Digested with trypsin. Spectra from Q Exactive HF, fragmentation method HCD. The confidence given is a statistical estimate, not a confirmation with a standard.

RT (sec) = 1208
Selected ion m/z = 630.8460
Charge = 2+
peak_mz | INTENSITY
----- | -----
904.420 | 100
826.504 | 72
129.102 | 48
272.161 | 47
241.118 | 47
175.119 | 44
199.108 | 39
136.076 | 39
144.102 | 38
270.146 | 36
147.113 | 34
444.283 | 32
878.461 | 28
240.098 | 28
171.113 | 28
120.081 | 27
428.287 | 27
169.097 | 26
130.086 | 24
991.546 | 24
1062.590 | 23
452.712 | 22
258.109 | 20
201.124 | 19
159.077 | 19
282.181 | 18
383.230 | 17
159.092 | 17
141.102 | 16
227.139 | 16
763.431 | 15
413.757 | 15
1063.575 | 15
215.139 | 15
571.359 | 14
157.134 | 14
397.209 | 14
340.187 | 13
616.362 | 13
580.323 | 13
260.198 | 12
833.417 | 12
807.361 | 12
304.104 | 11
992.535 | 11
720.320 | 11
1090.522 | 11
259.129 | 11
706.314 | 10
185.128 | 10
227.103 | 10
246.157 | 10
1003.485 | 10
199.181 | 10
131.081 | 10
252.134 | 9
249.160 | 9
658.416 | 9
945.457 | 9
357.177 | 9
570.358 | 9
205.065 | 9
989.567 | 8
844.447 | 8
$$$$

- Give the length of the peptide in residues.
  Length: 12 residues.

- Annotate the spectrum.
  129.102 is y1-18; 199.108 is b2; 270.146 is b3; 147.113 is y1; 878.461 is y8; 171.113 is a2; 120.081 is immonium F; 428.287 is y4; 130.086 is y1-17; 991.546 is y9; 1062.590 is y10; 282.181 is int(PAL); 383.230 is b4; 763.431 is y7; 397.209 is int(PALD); 616.362 is y6; 580.323 is y11^2; 260.198 is y2; 833.417 is b8; 252.134 is b3-18; 357.177 is int(TSPA)

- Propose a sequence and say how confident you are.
  TPALDFTSPAIK (0.99)

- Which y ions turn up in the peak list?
  y1, y2, y4, y6, y7, y8, y9, y10 and y11.

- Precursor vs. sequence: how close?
  Calculation gives m/z 630.8454, hence an error of +1.0 ppm.

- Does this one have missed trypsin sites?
  No site was missed.